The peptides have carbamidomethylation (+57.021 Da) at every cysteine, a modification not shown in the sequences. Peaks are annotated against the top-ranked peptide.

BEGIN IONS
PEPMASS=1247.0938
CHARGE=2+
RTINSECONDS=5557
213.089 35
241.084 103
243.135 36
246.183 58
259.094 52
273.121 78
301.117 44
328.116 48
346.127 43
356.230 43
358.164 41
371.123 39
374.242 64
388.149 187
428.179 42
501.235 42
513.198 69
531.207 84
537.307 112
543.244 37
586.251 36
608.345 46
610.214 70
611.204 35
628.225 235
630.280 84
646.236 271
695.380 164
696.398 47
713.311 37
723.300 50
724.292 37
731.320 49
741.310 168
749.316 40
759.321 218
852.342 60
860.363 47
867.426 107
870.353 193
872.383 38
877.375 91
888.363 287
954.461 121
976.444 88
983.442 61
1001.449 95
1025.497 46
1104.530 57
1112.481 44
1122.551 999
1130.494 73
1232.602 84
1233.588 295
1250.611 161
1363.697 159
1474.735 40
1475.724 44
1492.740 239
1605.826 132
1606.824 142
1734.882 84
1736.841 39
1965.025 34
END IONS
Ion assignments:
* 246.183 = y2 +VK
* 374.242 = y3 +Q
* 537.307 = y4 +Y
* 608.345 = y5 +A
* 695.380 = y6 +S
* 867.426 = y8 +GD
* 954.461 = y9 +S
* 1025.497 = y10 +A
* 1122.551 = y11 +P
* 1250.611 = y12 +Q
* 1363.697 = y13 +I
* 1492.740 = y14 +E
* 1605.826 = y15 +I
* 1734.882 = y16 +E
* 259.094 = b2 +[Acetyl]-SE
* 346.127 = b3 +S
* 531.207 = b5 +GQ
* 646.236 = b6 +D
* 759.321 = b7 +L
* 888.363 = b8 +E
* 1001.449 = b9 +I
* 1130.494 = b10 +E
* 356.230 = y3-18
* 1104.530 = y11-18
* 1232.602 = y12-18
* 1233.588 = y12-17
* 1474.735 = y14-18
* 1475.724 = y14-17
* 241.084 = b2-18
* 328.116 = b3-18
* 513.198 = b5-18
* 628.225 = b6-18
* 741.310 = b7-18
* 870.353 = b8-18
* 983.442 = b9-18
* 1112.481 = b10-18
* 860.363 = a8
* 243.135 = int. LE
* 273.121 = int. SGQ
* 301.117 = int. GQD
* 358.164 = int. DLE
* 388.149 = int. SGQD
* 428.179 = int. PASGD
* 1606.824 = y15 13C
Candidate sequences:
* [Acetyl]-SESGQDLEIEIQPASGDSAYQVK | 90%
Mods: acetylation on the N-terminus; Chemical formula: C105H165N27O43; Theoretical neutral mass: 2492.1555 Da; Intensity explained: 85%; Bond coverage: 18 of 22; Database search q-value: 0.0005; Observed mass: 2492.173 Da; Order taken from the database: S1-E2, G4-Q5, G16-D17, V22-K23

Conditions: Material from Bombyx mori was analysed. Experimental condition: material: whole animal; time: egg, freshly laid (white); stage: egg. Enzyme: trypsin. Mass spectrometer Orbitrap Exploris 480, fragmentation HCD.